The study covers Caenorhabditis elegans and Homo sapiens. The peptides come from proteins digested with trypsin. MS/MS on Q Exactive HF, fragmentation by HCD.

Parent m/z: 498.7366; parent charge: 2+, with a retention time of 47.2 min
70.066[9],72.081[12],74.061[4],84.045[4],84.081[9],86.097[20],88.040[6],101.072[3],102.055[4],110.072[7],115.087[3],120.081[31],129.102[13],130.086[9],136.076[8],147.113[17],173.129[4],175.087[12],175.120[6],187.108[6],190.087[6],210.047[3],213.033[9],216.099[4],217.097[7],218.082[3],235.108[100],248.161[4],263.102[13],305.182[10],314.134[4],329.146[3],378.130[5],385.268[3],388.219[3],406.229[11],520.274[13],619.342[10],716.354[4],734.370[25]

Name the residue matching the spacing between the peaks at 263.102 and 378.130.
Observed difference: 115.028. Matching residue: aspartate (D). Residue mass: 115.027.

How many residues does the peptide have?
Its length is 9 residues.

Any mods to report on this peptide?
Negative.

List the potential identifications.
DFDVNTGTK, 99%

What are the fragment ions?
72.081 = Imm-V, 74.061 = Imm-T, 84.081 = Imm-K-NH3, 88.040 = a1, 120.081 = Imm-F, 129.102 = y1-H2O, 130.086 = y1-NH3, 147.113 = y1, 216.099 = int. NT, 235.108 = a2, 248.161 = y2, 263.102 = b2, 305.182 = y3, 329.146 = int. DVN, 378.130 = b3, 388.219 = y4-H2O, 406.229 = y4, 520.274 = y5, 619.342 = y6, 716.354 = y7-H2O, 734.370 = y7